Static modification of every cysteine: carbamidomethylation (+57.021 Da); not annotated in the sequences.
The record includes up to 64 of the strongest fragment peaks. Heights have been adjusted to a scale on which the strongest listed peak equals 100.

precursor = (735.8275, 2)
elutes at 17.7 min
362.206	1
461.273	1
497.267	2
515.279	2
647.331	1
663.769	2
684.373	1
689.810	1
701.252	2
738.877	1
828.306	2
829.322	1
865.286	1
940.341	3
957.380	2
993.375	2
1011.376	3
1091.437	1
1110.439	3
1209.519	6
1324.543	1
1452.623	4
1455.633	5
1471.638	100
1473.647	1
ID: YVVVADQQPVGDK, carrying an iron(III) ion in place of three protons (+52.911 Da) at an undetermined site
Reliability: 40%
Neutral mass: 1469.640 Da
Fragment matches:
362.206 b3
461.273 b4
497.267 y5-H2O
515.279 y5
828.306 b7
1091.437 y10-H2O
1209.519 b11
1324.543 b12

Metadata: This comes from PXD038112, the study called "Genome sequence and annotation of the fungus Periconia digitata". Material from Periconia digitata was analysed. Recorded for this sample: strain: Y3 (CNCM I-4278); material: mycelium. Cleavage enzyme: trypsin. MS/MS acquired on timsTOF Pro.